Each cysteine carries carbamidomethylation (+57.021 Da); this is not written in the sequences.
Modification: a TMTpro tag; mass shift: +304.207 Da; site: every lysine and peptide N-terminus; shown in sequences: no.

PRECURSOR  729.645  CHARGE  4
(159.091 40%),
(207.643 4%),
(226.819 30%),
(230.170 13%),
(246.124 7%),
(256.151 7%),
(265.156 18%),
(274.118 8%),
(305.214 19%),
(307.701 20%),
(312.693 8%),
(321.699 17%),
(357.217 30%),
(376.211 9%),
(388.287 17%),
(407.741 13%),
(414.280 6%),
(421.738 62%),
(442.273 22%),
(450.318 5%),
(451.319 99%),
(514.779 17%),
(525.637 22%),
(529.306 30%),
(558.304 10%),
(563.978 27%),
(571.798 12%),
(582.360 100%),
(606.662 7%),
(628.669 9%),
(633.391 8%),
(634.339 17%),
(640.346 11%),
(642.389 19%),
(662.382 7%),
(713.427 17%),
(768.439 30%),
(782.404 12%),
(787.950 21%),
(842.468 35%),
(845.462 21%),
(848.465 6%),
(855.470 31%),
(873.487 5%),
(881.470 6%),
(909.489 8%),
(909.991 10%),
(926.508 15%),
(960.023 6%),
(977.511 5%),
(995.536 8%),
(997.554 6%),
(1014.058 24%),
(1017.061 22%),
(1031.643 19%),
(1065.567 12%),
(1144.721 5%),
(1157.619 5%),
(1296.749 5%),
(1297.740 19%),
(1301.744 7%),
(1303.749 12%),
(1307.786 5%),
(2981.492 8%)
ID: HSIAEWNKDQTAASWMK - high
Intensity explained: 73%; Bonds covered: 16 of 16; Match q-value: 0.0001; Source protein: beta-lactamase (Bd3212, Q6MIE8); Position in protein: 111-127; Protein's organism: Bdellovibrio bacteriovorus; Residues the ladder does not order: none
Fragment ions:
451.32 y1+
582.36 y2+
768.44 y3+
855.47 y4+
926.51 y5+
997.55 y6+
442.27 b1+
529.31 b2+
265.16 b2++
642.39 b3+
321.70 b3++
713.43 b4+
357.22 b4++
842.47 b5+
421.74 b5++
514.78 b6++
571.80 b7++
787.95 b8++
525.64 b8+++
845.46 b9++
563.98 b9+++
909.49 b10++
606.66 b10+++
960.02 b11++
640.35 b11+++
995.54 b12++
376.21 y3-NH3++
256.15 b2-H2O++
312.69 b3-H2O++
1065.57 b14-H2O++
414.28 a1+
246.12 internal-SW-CO
274.12 internal-SW
662.38 internal-NKD
159.09 immonium W
305.21 cleaved tag
909.99 b10++ 13C

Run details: Sample from Bdellovibrio bacteriovorus HD100. Experimental condition: strain: HD100 and K-12 MG1655; material: cell pellet; genotype: wild type; medium: Ca/HEPES buffer. The peptides result from digestion with trypsin. Tandem mass spectra were obtained on Orbitrap Fusion Lumos.